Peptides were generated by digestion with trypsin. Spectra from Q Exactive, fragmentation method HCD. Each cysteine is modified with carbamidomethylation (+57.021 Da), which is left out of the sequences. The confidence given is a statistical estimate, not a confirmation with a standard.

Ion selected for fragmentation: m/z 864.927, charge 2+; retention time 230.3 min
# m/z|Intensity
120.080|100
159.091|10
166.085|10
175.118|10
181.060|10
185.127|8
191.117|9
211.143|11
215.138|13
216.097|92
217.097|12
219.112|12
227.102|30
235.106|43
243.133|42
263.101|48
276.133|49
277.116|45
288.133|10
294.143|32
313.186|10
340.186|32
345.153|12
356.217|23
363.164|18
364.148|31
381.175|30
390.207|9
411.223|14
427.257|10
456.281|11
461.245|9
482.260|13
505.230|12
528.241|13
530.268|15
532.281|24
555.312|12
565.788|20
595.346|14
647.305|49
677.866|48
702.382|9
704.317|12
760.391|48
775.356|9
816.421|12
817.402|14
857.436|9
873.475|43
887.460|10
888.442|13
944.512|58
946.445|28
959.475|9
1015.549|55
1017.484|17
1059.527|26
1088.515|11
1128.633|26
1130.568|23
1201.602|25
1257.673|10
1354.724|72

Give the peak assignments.
166.085 y1 +F; 294.143 y2 +Q; 381.175 y3 +S; 528.241 y4 +F; 243.133 b2 +LE; 356.217 b3 +L; 427.257 b4 +A; 555.312 b5 +Q; 702.382 b6 +F; 817.402 b7 +D; 946.445 b8 +E; 1059.527 b9 +L; 1130.568 b10 +A; 1201.602 b11 +A; 276.133 y2-H2O; 277.116 y2-NH3; 363.164 y3-H2O; 364.148 y3-NH3; 215.138 a2; 313.186 int LAQ; 505.230 int FDEL; 120.080 imm(F)

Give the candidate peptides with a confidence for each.
LELAQFDELAAFSQF, 99%

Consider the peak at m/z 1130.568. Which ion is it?
That's b10 at m/z 1130.568, in other words the first 10 residues (LELAQFDELA), charge 1+.

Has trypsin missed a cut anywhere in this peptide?
No, none.

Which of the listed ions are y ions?
y1, y2, y3 and y4.